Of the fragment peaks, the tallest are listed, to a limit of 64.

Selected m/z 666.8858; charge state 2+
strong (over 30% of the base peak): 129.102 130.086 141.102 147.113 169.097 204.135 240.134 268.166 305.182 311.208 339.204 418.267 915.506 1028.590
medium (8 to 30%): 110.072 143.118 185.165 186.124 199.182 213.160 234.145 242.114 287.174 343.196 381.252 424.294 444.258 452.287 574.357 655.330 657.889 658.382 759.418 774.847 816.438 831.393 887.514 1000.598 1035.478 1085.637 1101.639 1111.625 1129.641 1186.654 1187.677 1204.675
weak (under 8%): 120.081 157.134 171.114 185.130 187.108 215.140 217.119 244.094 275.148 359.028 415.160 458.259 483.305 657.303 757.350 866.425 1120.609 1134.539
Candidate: LVNRFEGVLTGK
Probability correct: 99%
Molecular formula: C60H101N17O17
Intensity explained: 56%
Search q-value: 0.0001
Organism: Helicobacter pylori
Observed mass: 1331.757 Da
Residues whose order the peaks leave open: L1-V2, N3-R4, F5-E6
What each peak is: y2 = 204.135, y3 = 305.182, y1-H2O = 129.102, b8 = 915.506, b9 = 1028.590, y1 = 147.113, y4 = 418.267, y1-NH3 = 130.086, b10 = 1129.641, a9 = 1000.598, a2 = 185.165, y2-H2O = 186.124, a8 = 887.514, b7 = 816.438, b6 = 759.418, b11 = 1186.654, b2 = 213.160, y6 = 574.357, a10 = 1101.639, y3-H2O = 287.174, b10-H2O = 1111.625, y7-H2O++ = 343.196, imm(F) = 120.081, b8++ = 458.259, y2-NH3 = 187.108, b4 = 483.305, y10 = 1120.609, int. LT = 215.140

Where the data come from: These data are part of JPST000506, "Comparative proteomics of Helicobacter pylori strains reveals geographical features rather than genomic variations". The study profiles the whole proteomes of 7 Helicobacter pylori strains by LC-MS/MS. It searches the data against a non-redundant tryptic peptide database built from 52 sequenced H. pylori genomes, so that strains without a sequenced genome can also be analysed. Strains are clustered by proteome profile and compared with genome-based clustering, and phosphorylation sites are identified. Recorded for this sample: organism: Helicobacter pylori. Proteins were subjected to digestion with trypsin.